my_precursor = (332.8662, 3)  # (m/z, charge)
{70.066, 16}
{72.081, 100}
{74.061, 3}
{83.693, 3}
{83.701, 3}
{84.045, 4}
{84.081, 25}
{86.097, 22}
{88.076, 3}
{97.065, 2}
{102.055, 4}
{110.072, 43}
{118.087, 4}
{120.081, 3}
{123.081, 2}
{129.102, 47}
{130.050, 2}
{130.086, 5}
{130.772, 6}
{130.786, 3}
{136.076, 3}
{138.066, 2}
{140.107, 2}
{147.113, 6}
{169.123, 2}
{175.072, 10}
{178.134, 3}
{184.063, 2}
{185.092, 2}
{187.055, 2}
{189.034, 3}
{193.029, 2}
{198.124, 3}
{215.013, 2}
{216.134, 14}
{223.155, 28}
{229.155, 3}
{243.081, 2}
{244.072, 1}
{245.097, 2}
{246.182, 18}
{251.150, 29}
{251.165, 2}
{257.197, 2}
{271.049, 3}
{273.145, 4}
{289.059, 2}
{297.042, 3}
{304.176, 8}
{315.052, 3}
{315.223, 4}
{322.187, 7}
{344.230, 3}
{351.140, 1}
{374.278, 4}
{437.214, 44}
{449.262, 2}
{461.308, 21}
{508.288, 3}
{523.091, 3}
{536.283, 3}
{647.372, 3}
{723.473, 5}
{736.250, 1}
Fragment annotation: 118.087 y1 +V, 246.182 y2 +K, 374.278 y3 +K, 461.308 y4 +S, 251.150 b2 +HI, 322.187 b3 +A, 437.214 b4 +D, 536.283 b5 +V, 229.155 y2-NH3, 304.176 b3-H2O, 223.155 a2, 508.288 a5, 198.124 internal SK-H2O, 216.134 internal SK, 257.197 internal KK, 344.230 internal SKK, 72.081 imm(V), 84.081 imm(K-NH3), 86.097 imm(L/I), 110.072 imm(H)
Top candidate: HIADVSKKV
Estimated probability: 99%
Modified residues: none | Calculated mass: 995.5764 Da | Precursor mass error: +0.4 ppm | Intensity explained: 67% | Protein match: Syntaxin-binding protein 2 (STXBP2, Q15833)

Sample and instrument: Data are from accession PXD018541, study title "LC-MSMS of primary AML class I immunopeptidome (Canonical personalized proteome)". The analysed material came from Homo sapiens. Take into account that no protease digestion was applied to these peptides. Acquisition was done on Q Exactive HF.